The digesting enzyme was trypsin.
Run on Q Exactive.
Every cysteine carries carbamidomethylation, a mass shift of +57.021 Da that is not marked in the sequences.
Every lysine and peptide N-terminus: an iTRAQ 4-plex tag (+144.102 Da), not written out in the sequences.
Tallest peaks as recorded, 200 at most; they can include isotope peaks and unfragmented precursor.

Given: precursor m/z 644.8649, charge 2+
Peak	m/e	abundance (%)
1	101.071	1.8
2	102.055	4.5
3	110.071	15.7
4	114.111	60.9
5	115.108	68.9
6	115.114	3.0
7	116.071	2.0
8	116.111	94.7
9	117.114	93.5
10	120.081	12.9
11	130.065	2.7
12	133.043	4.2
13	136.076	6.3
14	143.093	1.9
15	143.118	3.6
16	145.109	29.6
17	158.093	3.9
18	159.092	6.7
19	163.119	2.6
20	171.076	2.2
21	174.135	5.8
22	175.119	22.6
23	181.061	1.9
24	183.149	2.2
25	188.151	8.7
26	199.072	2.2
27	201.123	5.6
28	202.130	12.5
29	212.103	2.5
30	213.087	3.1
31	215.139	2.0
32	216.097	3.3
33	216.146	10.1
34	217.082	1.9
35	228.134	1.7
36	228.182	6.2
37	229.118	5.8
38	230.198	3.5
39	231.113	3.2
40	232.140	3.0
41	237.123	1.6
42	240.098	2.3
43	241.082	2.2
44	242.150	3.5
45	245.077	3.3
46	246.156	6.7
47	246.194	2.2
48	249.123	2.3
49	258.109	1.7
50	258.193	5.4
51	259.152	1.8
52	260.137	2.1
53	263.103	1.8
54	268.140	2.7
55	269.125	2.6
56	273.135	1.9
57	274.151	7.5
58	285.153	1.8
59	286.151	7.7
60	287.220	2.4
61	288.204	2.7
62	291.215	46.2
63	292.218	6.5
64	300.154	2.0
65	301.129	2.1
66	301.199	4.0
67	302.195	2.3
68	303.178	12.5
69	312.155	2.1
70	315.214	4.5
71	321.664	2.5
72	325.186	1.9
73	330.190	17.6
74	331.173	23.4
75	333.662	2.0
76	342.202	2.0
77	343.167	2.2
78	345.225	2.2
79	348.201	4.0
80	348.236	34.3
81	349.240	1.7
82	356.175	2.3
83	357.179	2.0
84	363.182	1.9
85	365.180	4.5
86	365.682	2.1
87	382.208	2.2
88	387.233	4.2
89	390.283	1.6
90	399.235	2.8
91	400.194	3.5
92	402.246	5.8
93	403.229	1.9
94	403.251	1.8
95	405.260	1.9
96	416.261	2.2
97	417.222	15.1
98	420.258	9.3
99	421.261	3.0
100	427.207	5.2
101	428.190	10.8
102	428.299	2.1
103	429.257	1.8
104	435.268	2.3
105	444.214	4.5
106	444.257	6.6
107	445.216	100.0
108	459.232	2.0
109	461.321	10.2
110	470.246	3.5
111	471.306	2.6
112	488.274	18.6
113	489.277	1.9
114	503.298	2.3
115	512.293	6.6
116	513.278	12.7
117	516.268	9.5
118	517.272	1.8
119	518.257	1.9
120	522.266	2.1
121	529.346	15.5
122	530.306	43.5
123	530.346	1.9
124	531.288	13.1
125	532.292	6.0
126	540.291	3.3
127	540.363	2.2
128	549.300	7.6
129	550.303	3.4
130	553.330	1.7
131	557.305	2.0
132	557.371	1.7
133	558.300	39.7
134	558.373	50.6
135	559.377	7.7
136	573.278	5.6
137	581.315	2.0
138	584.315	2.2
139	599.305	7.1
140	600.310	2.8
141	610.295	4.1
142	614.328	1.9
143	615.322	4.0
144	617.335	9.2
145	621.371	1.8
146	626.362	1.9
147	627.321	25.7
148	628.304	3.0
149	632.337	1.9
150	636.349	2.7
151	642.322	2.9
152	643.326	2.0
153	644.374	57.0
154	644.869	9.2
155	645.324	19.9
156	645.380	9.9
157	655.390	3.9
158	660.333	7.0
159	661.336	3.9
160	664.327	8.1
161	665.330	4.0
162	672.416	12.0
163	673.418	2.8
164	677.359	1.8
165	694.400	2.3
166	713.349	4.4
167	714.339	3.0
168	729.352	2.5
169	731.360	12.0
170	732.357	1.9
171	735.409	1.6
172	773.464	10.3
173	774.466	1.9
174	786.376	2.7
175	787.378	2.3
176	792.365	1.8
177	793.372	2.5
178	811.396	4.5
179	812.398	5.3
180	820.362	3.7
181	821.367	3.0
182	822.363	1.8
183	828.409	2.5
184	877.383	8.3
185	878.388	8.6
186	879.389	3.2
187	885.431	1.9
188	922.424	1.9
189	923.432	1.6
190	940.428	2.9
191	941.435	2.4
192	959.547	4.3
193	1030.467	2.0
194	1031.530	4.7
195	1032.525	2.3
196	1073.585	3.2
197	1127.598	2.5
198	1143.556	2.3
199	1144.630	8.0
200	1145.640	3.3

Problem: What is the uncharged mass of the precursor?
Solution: 1287.715 Da, i.e. (m/z − 1.00728) × 2.

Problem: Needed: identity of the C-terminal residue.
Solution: K = lysine.

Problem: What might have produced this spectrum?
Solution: ANWTNPLGK
P(correct): 99%
Runners-up: -

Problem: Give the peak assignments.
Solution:
291.215: y1
348.236: y2
461.321: y3
558.373: y4
672.416: y5
773.464: y6
387.233: y6++
959.547: y7
1073.585: y8
216.146: b1
330.190: b2
516.268: b3
731.360: b5
828.409: b6
540.363: y4-H2O
655.390: y5-NH3
599.305: b4-H2O
713.349: b5-H2O
714.339: b5-NH3
188.151: a1
302.195: a2
488.274: a3
636.349: parent-NH3++
644.869: parent++
325.186: int. NPL
382.208: int. NPLG
159.092: W immonium
145.109: whole tag
114.111: reporter ion
115.108: reporter ion
115.114: reporter ion
116.111: reporter ion
117.114: reporter ion
292.218: y1 iso1
349.240: y2 iso1
489.277: a3 iso1
517.272: b3 iso1
559.377: y4 iso1
600.310: b4-H2O iso1
673.418: y5 iso1
732.357: b5 iso1
774.466: y6 iso1

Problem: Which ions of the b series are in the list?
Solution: b1, b2, b3, b5 and b6.

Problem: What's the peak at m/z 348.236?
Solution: mz=348.236; ion=y2; description=the last 2 residues (GK), charge 1+

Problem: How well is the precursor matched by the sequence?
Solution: Error in ppm: -2.1 (calculated m/z 644.8662).